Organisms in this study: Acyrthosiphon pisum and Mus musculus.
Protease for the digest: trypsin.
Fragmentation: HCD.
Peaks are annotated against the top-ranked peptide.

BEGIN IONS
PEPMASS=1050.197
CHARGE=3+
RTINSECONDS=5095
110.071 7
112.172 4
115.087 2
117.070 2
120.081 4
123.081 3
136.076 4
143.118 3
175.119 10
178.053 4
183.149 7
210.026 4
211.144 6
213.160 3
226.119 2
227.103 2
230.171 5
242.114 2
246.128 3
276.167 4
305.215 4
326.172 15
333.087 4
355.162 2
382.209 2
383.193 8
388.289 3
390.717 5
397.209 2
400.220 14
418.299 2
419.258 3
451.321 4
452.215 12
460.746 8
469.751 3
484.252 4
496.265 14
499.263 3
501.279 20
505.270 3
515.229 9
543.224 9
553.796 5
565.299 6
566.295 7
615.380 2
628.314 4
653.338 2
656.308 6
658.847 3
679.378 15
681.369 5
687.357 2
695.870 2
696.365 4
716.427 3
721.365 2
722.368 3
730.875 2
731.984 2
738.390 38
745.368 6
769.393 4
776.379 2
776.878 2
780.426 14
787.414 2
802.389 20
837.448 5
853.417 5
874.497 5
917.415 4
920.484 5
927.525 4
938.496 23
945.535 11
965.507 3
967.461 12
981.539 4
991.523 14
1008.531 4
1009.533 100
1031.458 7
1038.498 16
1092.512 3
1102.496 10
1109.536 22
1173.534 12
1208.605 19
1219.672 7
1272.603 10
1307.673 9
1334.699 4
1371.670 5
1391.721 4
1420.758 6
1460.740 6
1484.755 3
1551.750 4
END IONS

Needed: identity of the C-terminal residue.
Arginine (R).

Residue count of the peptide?
The peptide is 27 residues long.

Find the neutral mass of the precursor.
M = (m/z − 1.00728) × 3 = 3147.569 Da.

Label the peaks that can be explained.
175.119 y_1+ +R; 276.167 y_2+ +T; 501.279 y_4+ +PQ; 745.368 y_6+ +PM(+15.99); 802.389 y_7+ +G; 917.415 y_8+ +D; 1031.458 y_9+ +N; 1102.496 y_10+ +A; 1173.534 y_11+ +A; 1272.603 y_12+ +V; 1371.670 y_13+ +V; 1484.755 y_14+ +L; 419.258 b_1+ +(+304.21)-N; 566.295 b_2+ +M(+15.99); 679.378 b_3+ +I; 780.426 b_4+ +T; 837.448 b_5+ +G; 938.496 b_6+ +T; 1009.533 b_7+ +A; 1219.672 b_9+ +PL; 1334.699 b_10+ +D; 1391.721 b_11+ +G; 1551.750 b_12+ +C(+57.02); 484.252 y_4-NH3+; 681.369 y_6-CH4SO+; 738.390 y_7-CH4SO+; 853.417 y_8-CH4SO+; 967.461 y_9-CH4SO+; 1038.498 y_10-CH4SO+; 1109.536 y_11-CH4SO+; 1208.605 y_12-CH4SO+; 1307.673 y_13-CH4SO+; 1420.758 y_14-CH4SO+; 615.380 b_3-CH4SO+; 716.427 b_4-CH4SO+; 874.497 b_6-CH4SO+; 920.484 b_6-H2O+; 945.535 b_7-CH4SO+; 991.523 b_7-H2O+; 981.539 a_7+; 183.149 int(PL-CO); 211.144 int(PL); 213.160 int(LV); 226.119 int(PQ); 326.172 int(PLD); 333.087 int(DGC(+57.02)); 383.193 int(PLDG); 397.209 int(APLD); 543.224 int(PLDGC(+57.02)); 656.308 int(PLDGC(+57.02)I); 305.215 whole tag

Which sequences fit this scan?
(+304.21)-NM(+15.99)ITGTAPLDGC(+57.02)ILVVAANDGPM(+15.99)PQTR (very high)

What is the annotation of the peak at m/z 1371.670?
m/z 1371.670 is identified as y_13+, representing the last 13 residues (VVAANDGPMPQTR), charge 1+.

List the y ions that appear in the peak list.
y1, y2, y4, y6, y7, y8, y9, y10, y11, y12, y13 and y14.